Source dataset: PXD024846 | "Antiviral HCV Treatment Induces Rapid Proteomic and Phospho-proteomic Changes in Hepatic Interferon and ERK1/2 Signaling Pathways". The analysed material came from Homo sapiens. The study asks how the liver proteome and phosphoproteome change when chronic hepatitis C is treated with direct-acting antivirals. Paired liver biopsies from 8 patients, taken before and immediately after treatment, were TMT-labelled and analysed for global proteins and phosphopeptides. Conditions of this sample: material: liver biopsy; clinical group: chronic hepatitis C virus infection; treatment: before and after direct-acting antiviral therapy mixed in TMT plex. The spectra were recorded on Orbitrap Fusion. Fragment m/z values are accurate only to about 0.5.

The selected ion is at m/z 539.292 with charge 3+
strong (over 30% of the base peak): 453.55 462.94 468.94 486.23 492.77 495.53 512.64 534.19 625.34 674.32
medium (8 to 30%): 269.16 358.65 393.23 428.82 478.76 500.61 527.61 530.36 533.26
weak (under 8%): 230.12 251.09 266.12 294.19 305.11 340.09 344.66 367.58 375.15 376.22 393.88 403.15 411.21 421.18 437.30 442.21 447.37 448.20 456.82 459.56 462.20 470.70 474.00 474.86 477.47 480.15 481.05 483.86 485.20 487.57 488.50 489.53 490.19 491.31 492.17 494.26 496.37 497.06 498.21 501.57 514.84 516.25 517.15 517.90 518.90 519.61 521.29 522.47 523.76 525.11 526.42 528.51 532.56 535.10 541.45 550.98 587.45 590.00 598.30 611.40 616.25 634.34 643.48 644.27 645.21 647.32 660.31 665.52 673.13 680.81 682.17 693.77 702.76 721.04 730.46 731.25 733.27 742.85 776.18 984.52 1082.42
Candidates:
* [+229.1629]-K[+229.1629]ES[+79.9663]AQPPAHL (99%)
PTMs: a TMT 6/10/11-plex tag on the N-terminus, a TMT 6/10/11-plex tag on K1 and phosphorylation on S3
Elemental formula: C63[13C]8H117N16[15N]2O22P
Intensity explained: 40%
Cleavages seen: 5 of 9
Protein's organism: Homo sapiens
Precursor neutral mass: 1614.854 Da
Order not fixed by the main ion series: E2-S3, A4-Q5, P7-A8, H9-L10
Identified fragments:
- y2, 269.16
- b2^2+ or y7-NH3^2+, 358.65
- b3-H3PO4^2+, 393.23
- b4-H3PO4^2+, 428.82
- y4, 437.30
- b9-H3PO4^3+, 462.94
- b5-H3PO4^2+, 492.77
- y5, 534.19
- y5 M+1, 535.10
- b6-H3PO4^2+, 541.45
- b1, 587.45
- b7-H3PO4^2+, 590.00
- b8-H3PO4^2+, 625.34
- b8^2+, 674.32
- y7, 733.27
- b5-H3PO4, 984.52
- b5, 1082.42